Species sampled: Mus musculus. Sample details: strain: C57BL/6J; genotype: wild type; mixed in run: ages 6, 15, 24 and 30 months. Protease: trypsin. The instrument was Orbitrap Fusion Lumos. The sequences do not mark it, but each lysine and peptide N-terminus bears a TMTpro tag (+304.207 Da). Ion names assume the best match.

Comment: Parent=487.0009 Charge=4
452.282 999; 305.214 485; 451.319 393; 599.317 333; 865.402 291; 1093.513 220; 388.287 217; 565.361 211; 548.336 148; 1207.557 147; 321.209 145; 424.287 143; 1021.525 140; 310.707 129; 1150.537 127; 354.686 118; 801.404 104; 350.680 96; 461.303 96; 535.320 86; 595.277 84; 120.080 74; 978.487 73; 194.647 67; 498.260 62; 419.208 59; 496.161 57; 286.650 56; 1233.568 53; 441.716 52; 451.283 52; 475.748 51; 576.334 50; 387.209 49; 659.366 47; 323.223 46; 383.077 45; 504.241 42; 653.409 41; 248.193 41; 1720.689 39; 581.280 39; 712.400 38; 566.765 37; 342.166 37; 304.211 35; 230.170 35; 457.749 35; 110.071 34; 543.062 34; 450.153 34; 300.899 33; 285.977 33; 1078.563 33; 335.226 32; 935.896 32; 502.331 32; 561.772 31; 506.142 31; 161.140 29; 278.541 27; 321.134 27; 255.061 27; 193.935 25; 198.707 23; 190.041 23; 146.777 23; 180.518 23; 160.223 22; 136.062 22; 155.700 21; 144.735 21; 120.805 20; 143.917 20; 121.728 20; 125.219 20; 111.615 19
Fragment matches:
- 452.282: b1
- 305.214: intact tag
- 451.319: y1
- 599.317: b2
- 865.402: b4
- 1093.513: b6
- 565.361: y2
- 548.336: y2-NH3
- 424.287: a1
- 1150.537: b7
- 801.404: b4-CH4SO
- 535.320: b2-CH4SO
- 120.080: imm(F)
- 978.487: b5
- 712.400: b3
Sequence: FM[Oxidation]IELDGTENK with an aluminium ion in place of three protons (+23.958 Da); the site is not settled - 0.90
Observed mass: 1943.974 Da